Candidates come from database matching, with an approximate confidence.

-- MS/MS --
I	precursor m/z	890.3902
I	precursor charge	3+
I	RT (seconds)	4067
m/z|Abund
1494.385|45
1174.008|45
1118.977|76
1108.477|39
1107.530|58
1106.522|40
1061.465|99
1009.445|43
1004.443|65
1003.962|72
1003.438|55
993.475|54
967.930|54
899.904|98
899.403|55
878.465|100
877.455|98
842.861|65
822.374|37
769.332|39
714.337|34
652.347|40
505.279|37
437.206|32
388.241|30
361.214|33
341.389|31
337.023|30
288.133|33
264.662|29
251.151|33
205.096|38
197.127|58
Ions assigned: 361.214 -> y3 +VSR, 1009.445 -> y8, 769.332 -> y12²⁺, 842.861 -> y13²⁺ +F, 899.403 -> y14²⁺ +L, 967.930 -> y15²⁺ +H, 1003.438 -> y16²⁺ +A, 205.096 -> b2 +GF, 1174.008 -> y19-NH3²⁺, 288.133 -> b3-H2O, 899.904 -> y14²⁺ 13C
Top hit: GFTQDDAHLFC[Carbamidomethyl]RPDQMEMEVSR (90%)
Modifications: carbamidomethylation on C11; Precursor error: +0.7 ppm; Intensity explained: 33%; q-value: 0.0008; Source protein: Threonine--tRNA ligase (thrS, A0A0K2G831); Organism: Nitrospira moscoviensis; Precursor neutral mass: 2668.149 Da

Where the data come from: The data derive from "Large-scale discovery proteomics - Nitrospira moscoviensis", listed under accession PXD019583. The sample originates from Nitrospira moscoviensis. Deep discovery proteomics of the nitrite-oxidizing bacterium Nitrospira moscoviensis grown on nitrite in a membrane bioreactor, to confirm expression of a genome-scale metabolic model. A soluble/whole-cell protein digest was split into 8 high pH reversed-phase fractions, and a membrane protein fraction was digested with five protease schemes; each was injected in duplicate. Conditions of this sample: run type: fraction series; strain: M-1; genome: NZ_CP011801.1; material: cells; medium: NOB mineral salts medium with nitrite; setting: membrane bioreactor, steady state; extract: soluble protein fraction, high pH reversed-phase fractionated; fraction: high pH fraction 8. The digestion used trypsin. For these measurements the instrument was Q Exactive.